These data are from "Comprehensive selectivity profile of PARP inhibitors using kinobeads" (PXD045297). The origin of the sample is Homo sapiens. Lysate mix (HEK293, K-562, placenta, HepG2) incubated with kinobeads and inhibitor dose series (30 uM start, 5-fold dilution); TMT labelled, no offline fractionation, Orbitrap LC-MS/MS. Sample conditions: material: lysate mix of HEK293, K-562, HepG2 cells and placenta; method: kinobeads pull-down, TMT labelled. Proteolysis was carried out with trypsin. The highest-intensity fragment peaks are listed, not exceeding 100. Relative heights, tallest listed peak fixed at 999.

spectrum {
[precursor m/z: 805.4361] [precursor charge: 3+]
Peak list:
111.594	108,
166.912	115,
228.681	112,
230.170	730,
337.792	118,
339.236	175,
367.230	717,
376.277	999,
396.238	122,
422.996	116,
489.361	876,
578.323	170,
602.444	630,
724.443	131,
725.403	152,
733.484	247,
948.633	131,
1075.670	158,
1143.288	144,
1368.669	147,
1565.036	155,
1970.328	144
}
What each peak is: tag ion = 230.170, a1 = 339.236, b1 = 367.230, y1 = 376.277, y2 = 489.361, b3 = 578.323, y3 = 602.444, y4 = 733.484
Best candidate: [+229.1629]-HPNFNGNTLDNDIMLIK[+229.1629]
Match probability: 0.90
Modified residues: a TMT 6/10/11-plex tag on the N-terminus and a TMT 6/10/11-plex tag on K17
Calculated mass: 2413.2830 Da
Error: +1.5 ppm
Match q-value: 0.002
Species: Sus scrofa
Precursor neutral mass: 2413.286 Da
Termini: one end was not made by the enzyme
Residues whose order the peaks leave open: P2-N3, F4-I13